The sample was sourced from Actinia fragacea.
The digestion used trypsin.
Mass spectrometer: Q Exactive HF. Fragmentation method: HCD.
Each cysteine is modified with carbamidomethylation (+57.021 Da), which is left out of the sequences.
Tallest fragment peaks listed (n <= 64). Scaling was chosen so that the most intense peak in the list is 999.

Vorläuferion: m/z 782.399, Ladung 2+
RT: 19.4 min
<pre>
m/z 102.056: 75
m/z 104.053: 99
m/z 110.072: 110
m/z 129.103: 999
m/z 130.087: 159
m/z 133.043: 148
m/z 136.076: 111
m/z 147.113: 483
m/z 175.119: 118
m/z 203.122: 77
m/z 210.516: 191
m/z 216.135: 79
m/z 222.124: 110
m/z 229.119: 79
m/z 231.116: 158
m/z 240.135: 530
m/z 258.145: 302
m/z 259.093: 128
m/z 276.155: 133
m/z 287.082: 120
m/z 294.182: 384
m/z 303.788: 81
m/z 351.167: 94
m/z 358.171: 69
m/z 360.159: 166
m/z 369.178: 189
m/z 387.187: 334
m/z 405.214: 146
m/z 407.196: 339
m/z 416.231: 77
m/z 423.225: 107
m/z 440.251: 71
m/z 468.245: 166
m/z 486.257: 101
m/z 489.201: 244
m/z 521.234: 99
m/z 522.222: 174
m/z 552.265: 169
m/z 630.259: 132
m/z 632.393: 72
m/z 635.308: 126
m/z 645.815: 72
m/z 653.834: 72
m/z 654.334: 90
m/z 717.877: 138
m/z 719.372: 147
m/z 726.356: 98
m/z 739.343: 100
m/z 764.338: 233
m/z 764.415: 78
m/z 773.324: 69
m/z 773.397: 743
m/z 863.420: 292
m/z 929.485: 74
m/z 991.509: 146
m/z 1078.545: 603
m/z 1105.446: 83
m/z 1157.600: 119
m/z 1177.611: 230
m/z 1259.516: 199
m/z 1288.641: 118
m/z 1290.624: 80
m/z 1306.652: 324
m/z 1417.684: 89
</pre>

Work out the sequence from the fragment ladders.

The precursor's neutral mass is 1562.783 Da, given m/z 782.399 and charge 2+.

Series: y; read from: C-terminus; start: water plus a proton (19.018):
y1 147.113: +128.095 = K
y2 276.155: +129.042 = E
y3 407.196: +131.041 = M
y4 522.222: +115.026 = D
y5 635.308: +113.086 = L/I
y6 764.338: +129.030 = E
y7 863.420: +99.082 = V
y8 991.509: +128.089 = K
y9 1078.545: +87.036 = S
y10 1177.611: +99.066 = V
y11 1306.652: +129.041 = E
End of the y ladder to MH+: 257.14 = a mass that would fit E + K, or R + T

b-ion series, N-terminus onward, starting at 1.007 (a proton):
b2 258.145: +257.138 = a mass that would fit E + K, or R + T
b3 387.187: +129.042 = E
b4 486.257: +99.070 = V
b 929.485: +443.228 = an unassigned stretch
b 1157.600: +228.115 = a mass that would fit D + L/I, or E + V
b 1288.641: +131.041 = M
b 1417.684: +129.043 = E
From the last b ion to the whole peptide (MH+, less water): 128.10 = K

Reading, N- to C-terminus: <gap 257.138>EVSKVELDMEK (unresolved stretches are given as masses). L stands for leucine or isoleucine, which have the same mass.

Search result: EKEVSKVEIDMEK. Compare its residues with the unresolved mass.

The gap of 257.138 is EK, calculated 257.138.
Peptide mass: 1562.786 Da (calculated).

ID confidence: almost certain, 99%
Fragment annotation: 102.056 [a1]; 104.053 [Imm-M]; 129.103 [y1-H2O]; 130.087 [y1-NH3]; 147.113 [y1]; 216.135 [internal SK]; 229.119 [internal EV]; 240.135 [b2-H2O]; 258.145 [b2]; 276.155 [y2]; 360.159 [internal IDM]; 369.178 [b3-H2O]; 387.187 [b3]; 407.196 [y3]; 468.245 [b4-H2O]; 486.257 [b4]; 489.201 [internal EIDM]; 522.222 [y4]; 635.308 [y5]; 653.834 [y11++]; 654.334 [y11++ isotope]; 717.877 [y12++]; 764.338 [y6]; 773.397 [parent-H2O++]; 863.420 [y7]; 929.485 [b8]; 991.509 [y8]; 1078.545 [y9]; 1157.600 [b10]; 1177.611 [y10]; 1288.641 [b11]; 1306.652 [y11]; 1417.684 [b12]